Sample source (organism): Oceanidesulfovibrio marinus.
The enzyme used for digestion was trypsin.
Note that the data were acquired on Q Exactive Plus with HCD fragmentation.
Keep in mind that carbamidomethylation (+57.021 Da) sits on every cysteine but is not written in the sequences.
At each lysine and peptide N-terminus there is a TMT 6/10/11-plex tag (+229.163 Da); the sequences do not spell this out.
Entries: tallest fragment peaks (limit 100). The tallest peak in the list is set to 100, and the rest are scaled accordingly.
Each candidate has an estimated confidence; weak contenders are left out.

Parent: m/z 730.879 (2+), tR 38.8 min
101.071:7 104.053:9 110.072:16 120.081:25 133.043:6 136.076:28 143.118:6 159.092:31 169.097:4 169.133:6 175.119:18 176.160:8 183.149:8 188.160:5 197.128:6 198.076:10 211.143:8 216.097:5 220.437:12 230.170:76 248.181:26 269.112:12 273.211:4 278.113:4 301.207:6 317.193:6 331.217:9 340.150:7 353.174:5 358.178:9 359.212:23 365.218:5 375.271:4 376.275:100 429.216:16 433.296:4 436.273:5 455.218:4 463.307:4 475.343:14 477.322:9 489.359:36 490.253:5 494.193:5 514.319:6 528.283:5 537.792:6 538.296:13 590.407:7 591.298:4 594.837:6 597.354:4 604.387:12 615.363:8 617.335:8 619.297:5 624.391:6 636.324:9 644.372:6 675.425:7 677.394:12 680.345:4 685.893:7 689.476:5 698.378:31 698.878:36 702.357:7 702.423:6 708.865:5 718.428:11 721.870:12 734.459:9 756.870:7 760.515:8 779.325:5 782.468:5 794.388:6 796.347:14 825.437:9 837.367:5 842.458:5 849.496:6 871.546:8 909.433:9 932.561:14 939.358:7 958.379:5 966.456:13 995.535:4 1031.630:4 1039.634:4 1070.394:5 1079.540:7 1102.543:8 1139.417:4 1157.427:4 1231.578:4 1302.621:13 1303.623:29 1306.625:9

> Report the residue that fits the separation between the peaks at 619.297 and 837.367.
For a gap of 218.070, the match is tryptophan (W) with dioxidation, with residue mass 218.069.

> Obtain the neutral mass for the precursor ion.
It is 1459.743 Da, since (m/z − 1.00728) × 2 gives that value.

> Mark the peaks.
104.053 = imm. M; 120.081 = imm. F; 159.092 = imm. W; 230.170 = whole tag; 331.217 = a1+; 359.212 = b1+; 376.275 = y1+; 477.322 = y2+; 490.253 = b2+; 591.298 = a3+; 619.297 = b3+; 624.391 = y3+; 721.870 = precursor-H2O++; 825.437 = y4-NH3+; 837.367 = b4+; 842.458 = y4+; 1102.543 = y6+

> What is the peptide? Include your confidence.
EMEW[+31.9898]FTK
Confidence: probable

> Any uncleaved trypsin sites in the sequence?
None present.

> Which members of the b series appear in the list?
b1, b2, b3 and b4.